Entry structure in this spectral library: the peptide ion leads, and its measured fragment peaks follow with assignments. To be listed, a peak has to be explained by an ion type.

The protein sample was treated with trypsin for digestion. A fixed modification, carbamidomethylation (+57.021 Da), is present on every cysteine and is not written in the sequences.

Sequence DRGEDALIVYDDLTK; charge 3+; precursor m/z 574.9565
129.102 Th, 6 = y1-H2O
130.086 Th, 2 = y1-NH3
136.076 Th, 16 = Imm-Y
147.113 Th, 5 = y1
185.165 Th, 8 = internal-IV-CO
213.159 Th, 4 = internal-IV
227.175 Th, 1 = internal-LI
230.149 Th, 3 = y2-H2O
235.144 Th, 7 = internal-VY-CO
248.160 Th, 15 = y2
263.139 Th, 3 = internal-VY
272.135 Th, 1 = b2
279.098 Th, 2 = internal-YD
330.165 Th, 1 = internal-DLT
344.144 Th, 4 = internal-DDL
361.244 Th, 10 = y3
379.176 Th, 2 = b7²⁺
394.124 Th, 20 = internal-YDD
441.172 Th, 1 = b4-NH3
445.192 Th, 2 = internal-DDLT
458.197 Th, 2 = b4
476.270 Th, 11 = y4
493.191 Th, 6 = internal-VYDD
507.208 Th, 2 = internal-YDDL
573.225 Th, 40 = b5
591.297 Th, 22 = y5
616.267 Th, 2 = a6
644.262 Th, 61 = b6
729.351 Th, 31 = b13-H2O²⁺
736.347 Th, 2 = y6-H2O
740.319 Th, 1 = b7-NH3
754.360 Th, 59 = y6
757.346 Th, 100 = b7
835.419 Th, 2 = y7-H2O
842.436 Th, 17 = a8
853.428 Th, 39 = y7
870.429 Th, 31 = b8
966.509 Th, 10 = y8
969.500 Th, 1 = b9
Est. probability: 0.99

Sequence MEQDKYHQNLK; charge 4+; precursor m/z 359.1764
101.071 Th, 10 = Imm-Q
102.055 Th, 10 = Imm-E
104.053 Th, 24 = Imm-M
110.071 Th, 39 = Imm-H
129.102 Th, 100 = y1-H2O
130.086 Th, 32 = y1-NH3
136.076 Th, 26 = Imm-Y
147.113 Th, 33 = y1
260.196 Th, 4 = y2
320.181 Th, 4 = y5²⁺
374.239 Th, 3 = y3
392.173 Th, 3 = b9³⁺
401.714 Th, 3 = y6²⁺
465.760 Th, 3 = y7²⁺
484.288 Th, 4 = y4-H2O
502.299 Th, 5 = y4
523.274 Th, 5 = y8²⁺
639.355 Th, 8 = y5
802.421 Th, 3 = y6
Est. probability: 0.99

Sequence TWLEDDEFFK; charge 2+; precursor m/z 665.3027
102.055 Th, 4 = Imm-E
120.081 Th, 32 = Imm-F
129.102 Th, 21 = y1-H2O
130.086 Th, 10 = y1-NH3
147.113 Th, 21 = y1
159.091 Th, 13 = Imm-W
215.139 Th, 42 = internal-LE-CO
243.134 Th, 49 = internal-LE
245.076 Th, 4 = internal-ED
260.139 Th, 100 = a2
288.134 Th, 67 = b2
294.181 Th, 17 = y2
360.103 Th, 10 = internal-EDD
392.144 Th, 5 = internal-DEF
401.217 Th, 4 = b3
441.248 Th, 15 = y3
489.144 Th, 6 = internal-EDDE
507.170 Th, 6 = internal-DDEF
570.292 Th, 12 = y4
685.318 Th, 11 = y5
800.344 Th, 18 = y6
911.375 Th, 8 = y7-H2O
929.386 Th, 33 = y7
1042.471 Th, 78 = y8
Est. probability: 0.99